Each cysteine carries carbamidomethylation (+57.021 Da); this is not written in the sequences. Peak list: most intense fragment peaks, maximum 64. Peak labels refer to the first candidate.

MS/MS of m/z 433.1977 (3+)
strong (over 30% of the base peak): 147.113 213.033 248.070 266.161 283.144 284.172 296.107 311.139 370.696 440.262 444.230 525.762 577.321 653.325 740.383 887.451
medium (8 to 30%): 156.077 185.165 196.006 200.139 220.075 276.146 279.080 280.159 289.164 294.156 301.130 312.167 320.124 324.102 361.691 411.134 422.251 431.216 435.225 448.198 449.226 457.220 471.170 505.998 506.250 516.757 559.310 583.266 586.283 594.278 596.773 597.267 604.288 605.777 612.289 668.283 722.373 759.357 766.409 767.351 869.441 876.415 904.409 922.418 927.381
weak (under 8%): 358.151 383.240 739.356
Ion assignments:
- y1+ +K, 147.113
- y2+ +H, 284.172
- y3+ +V, 383.240
- y4+ +G, 440.262
- y5+ +H, 577.321
- y5++, 289.164
- y6+ +Y, 740.383
- y6++, 370.696
- y7+ +F, 887.451
- y7++, 444.230
- y8++ +Y, 525.762
- y9++ +C, 605.777
- b2+ +SC, 248.070
- b3+ +Y, 411.134
- y2-H2O+, 266.161
- y4-H2O+, 422.251
- y9-NH3++, 597.267
- a2+, 220.075
- int HGV, 294.156
- int YHG, 358.151
- int HGVH, 431.216
- int FYH, 448.198
- int YHGV, 457.220
- int CYF, 471.170
Call: SCYFYHGVHK 99%
Modified residues: only the fixed ones
Formula: C60H80N16O15S
Mass error: +0.2 ppm
Intensity explained: 49%
Bonds covered: 9 of 9
Precursor neutral mass: 1296.571 Da
Order not fixed by the main ion series: none

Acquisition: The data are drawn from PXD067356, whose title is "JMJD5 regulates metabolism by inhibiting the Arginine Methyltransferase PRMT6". Organisms in this study: Homo sapiens and Mus musculus. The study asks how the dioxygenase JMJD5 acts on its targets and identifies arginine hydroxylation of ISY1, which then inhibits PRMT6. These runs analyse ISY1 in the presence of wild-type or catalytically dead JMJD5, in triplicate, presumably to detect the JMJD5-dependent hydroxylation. PAC digest on HILIC beads (KingFisher) with trypsin; nanoLC on 25 cm Aurora C18 column, 70 min gradient; Orbitrap Fusion Lumos, DIA mode (45 windows). Sample details: genotype: JMJD5 catalytically dead mutant. Peptides were produced with trypsin as the protease. Mass spectrometer Orbitrap Fusion Lumos, fragmentation HCD.